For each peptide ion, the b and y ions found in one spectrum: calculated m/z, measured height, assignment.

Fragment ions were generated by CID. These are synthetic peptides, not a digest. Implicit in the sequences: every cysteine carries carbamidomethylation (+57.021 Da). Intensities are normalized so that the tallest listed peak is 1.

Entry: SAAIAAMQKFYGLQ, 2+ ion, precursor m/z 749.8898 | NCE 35
260.160 (0.01) = y2
317.182 (0.02) = y3
343.198 (0.02) = b4
414.235 (0.03) = b5
480.245 (0.03) = y4
485.272 (0.05) = b6
510.271 (0.01) = b10(2+)
591.802 (0.05) = b11(2+)
616.312 (0.08) = b7
620.313 (0.28) = b12(2+)
627.314 (0.04) = y5
670.855 (0.02) = y12(2+)
676.855 (1.00) = b13(2+)
706.374 (0.03) = y13(2+)
755.409 (0.02) = y6
872.466 (0.04) = b9
883.467 (0.04) = y7
1014.508 (0.03) = y8
1019.534 (0.13) = b10
1085.545 (0.03) = y9
1156.582 (0.02) = y10
1182.598 (0.21) = b11
1239.619 (0.10) = b12
1352.703 (0.08) = b13

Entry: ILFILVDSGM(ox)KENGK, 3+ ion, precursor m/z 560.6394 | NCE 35
227.175 (0.21) = b2
374.244 (0.08) = b3
433.705 (0.05) = y8(2+)
487.328 (0.05) = b4
491.219 (0.05) = y9(2+)
597.295 (0.11) = y11(2+)
600.412 (0.05) = b5
653.837 (0.16) = y12(2+)
727.371 (1.00) = y13(2+)
783.913 (0.17) = y14(2+)

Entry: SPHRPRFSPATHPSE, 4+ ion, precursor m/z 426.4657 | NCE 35
148.060 (0.06) = y1
185.092 (0.10) = b2
322.151 (0.06) = b3
332.145 (0.23) = y3
354.858 (0.23) = b9(3+)
369.674 (0.13) = y7(2+)
378.537 (0.65) = b10(3+)
412.220 (0.06) = b11(3+)
413.190 (0.71) = y8(2+)
457.906 (0.48) = b12(3+)
483.257 (0.16) = b8(2+)
490.257 (0.06) = b13(3+)
506.924 (0.39) = y13(3+)
519.267 (1.00) = b14(3+)
564.775 (0.03) = y10(2+)
567.302 (0.10) = b10(2+)
570.252 (0.29) = y5
575.305 (0.06) = b5
617.826 (0.06) = b11(2+)
641.289 (0.03) = y6
686.355 (0.06) = b12(2+)

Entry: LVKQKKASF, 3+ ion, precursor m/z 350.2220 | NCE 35
166.086 (0.07) = y1
213.160 (0.08) = b2
398.774 (0.03) = b7(2+)
418.753 (1.00) = y7(2+)
442.290 (0.15) = b8(2+)
452.250 (0.03) = y4
468.287 (0.70) = y8(2+)
469.313 (0.30) = b4
580.345 (0.01) = y5
708.404 (0.03) = y6

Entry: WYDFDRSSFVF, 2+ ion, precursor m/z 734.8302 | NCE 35
265.155 (0.07) = y2
350.150 (0.05) = b2
465.177 (0.03) = b3
499.255 (0.02) = y4
529.222 (0.03) = b8(2+)
560.259 (0.02) = y9(2+)
586.287 (0.03) = y5
602.757 (0.23) = b9(2+)
612.245 (0.03) = b4
641.791 (0.05) = y10(2+)
652.291 (1.00) = b10(2+)
742.388 (0.04) = y6
857.415 (0.05) = y7
883.373 (0.06) = b6
970.405 (0.05) = b7
1004.484 (0.07) = y8
1057.437 (0.08) = b8
1119.510 (0.23) = y9
1204.506 (0.23) = b9
1282.574 (0.03) = y10
1303.574 (0.09) = b10

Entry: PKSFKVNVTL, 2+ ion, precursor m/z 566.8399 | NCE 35
226.155 (0.14) = b2
233.150 (0.10) = y2
313.187 (0.03) = b3
332.218 (0.01) = y3
344.213 (0.02) = b6(2+)
401.235 (0.01) = b7(2+)
446.261 (0.03) = y4
450.769 (0.19) = b8(2+)
460.255 (0.03) = b4
501.293 (1.00) = b9(2+)
518.313 (0.09) = y9(2+)
545.329 (0.07) = y5
588.350 (0.04) = b5
673.424 (0.03) = y6
687.419 (0.09) = b6
801.462 (0.03) = b7
820.493 (0.06) = y7
900.530 (0.18) = b8
907.525 (0.41) = y8
1001.578 (0.23) = b9